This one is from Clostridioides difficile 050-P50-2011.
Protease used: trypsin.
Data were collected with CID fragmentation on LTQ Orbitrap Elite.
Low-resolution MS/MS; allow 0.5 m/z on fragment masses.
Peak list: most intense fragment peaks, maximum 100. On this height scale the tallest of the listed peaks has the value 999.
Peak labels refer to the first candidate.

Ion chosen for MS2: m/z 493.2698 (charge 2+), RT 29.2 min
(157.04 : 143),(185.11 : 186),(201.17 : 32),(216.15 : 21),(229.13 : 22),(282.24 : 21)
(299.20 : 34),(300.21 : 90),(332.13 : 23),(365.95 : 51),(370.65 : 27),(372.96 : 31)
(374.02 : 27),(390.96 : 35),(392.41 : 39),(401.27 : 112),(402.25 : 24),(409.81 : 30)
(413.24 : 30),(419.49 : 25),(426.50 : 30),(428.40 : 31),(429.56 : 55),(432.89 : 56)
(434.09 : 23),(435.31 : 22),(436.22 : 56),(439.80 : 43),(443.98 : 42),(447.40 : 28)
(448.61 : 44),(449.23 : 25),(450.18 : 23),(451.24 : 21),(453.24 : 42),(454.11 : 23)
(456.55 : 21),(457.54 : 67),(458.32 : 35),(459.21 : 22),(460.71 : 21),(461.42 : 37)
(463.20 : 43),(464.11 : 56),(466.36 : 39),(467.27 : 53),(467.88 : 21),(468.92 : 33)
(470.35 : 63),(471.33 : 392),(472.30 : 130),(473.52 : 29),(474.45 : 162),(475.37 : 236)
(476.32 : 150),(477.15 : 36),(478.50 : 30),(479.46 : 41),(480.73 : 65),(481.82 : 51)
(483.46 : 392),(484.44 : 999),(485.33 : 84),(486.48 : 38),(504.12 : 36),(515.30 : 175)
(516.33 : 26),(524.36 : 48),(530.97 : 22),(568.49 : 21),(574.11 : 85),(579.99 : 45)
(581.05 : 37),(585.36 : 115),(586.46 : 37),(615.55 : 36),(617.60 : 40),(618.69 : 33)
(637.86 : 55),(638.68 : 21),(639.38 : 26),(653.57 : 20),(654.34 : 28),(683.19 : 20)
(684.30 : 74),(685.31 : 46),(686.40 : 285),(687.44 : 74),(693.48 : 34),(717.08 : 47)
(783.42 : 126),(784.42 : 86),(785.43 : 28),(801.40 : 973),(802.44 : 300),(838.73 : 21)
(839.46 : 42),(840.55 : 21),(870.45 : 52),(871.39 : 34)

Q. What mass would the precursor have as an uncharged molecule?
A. Computed: 984.525 Da. Method: (m/z − 1.00728) × 2.

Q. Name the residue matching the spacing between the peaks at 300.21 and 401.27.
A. The gap amounts to 101.06; the matching residue is threonine (T) at residue mass 101.05.

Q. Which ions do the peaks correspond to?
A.
471.33	y4
585.36	y5
686.40	y6
801.40	y7
185.11	b2
300.21	b3
401.27	b4
515.30	b5
839.46	b8
783.42	y7-18
282.24	b3-18
157.04	a2
484.44	p-18^2+
402.25	b4 isotope
472.30	y4 isotope
516.33	b5 isotope
586.46	y5 isotope
687.44	y6 isotope
802.44	y7 isotope
840.55	b8 isotope

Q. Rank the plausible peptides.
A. ALDTNPNLK 0.99

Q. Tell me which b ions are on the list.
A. b2, b3, b4, b5 and b8.

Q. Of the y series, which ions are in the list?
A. y4, y5, y6 and y7.

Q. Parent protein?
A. DNA polymerase III subunit alpha (dnaE, A0AAX3H362), residues 471 to 479; number of other genes with the same peptide: 1.